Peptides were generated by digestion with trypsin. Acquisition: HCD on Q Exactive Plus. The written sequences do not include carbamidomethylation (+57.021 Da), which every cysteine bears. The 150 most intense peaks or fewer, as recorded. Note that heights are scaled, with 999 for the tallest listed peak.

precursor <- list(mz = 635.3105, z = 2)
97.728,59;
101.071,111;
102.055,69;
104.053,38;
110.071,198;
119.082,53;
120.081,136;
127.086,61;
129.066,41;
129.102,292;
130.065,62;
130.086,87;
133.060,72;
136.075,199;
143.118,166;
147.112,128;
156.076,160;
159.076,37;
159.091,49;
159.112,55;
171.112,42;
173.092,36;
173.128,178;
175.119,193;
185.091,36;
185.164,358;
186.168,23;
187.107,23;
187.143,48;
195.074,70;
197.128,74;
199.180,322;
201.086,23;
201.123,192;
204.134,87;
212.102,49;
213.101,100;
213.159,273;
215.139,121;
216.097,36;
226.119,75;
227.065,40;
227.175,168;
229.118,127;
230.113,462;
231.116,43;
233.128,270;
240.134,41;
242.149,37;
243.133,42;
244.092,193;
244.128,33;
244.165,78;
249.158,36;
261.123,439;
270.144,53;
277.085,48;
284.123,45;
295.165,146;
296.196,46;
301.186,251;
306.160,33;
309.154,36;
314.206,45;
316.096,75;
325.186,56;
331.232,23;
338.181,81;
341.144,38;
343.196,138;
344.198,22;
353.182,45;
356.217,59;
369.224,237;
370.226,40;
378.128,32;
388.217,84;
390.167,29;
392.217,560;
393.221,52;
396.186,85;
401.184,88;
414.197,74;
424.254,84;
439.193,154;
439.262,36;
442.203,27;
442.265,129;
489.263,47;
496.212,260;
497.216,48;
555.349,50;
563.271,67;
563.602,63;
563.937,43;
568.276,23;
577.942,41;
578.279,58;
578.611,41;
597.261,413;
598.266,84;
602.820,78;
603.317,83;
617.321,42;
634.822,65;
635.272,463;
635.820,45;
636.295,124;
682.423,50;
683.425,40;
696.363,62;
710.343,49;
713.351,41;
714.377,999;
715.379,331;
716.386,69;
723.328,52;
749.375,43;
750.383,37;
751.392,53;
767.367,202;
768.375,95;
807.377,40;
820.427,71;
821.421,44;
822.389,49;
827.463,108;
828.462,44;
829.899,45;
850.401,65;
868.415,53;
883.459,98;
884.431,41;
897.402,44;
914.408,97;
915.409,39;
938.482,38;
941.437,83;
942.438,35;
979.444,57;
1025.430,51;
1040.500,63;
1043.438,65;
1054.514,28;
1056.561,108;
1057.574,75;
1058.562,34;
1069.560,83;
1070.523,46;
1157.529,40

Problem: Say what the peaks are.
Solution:
  156.076 y1 +H
  213.101 y2 +G
  439.193 y4 +PE
  496.212 y5 +G
  597.261 y6 +T
  710.343 y7 +I
  767.367 y8 +G
  914.408 y9 +M(+15.99)
  1043.438 y10 +E
  227.175 b2 +IL
  356.217 b3 +E
  850.401 y9-CH4SO
  979.444 y10-CH4SO
  1025.430 y10-H2O
  199.180 a2
  102.055 E immonium
  104.053 M immonium
  110.071 H immonium
  497.216 y5 iso1
  598.266 y6 iso1
  768.375 y8 iso1
  915.409 y9 iso1

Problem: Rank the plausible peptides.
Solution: ILEM(+15.99)GITGPEGH 0.99

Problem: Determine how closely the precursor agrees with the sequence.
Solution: m/z (calc) = 635.3108; error = -0.5 ppm.

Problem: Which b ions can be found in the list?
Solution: b2 and b3.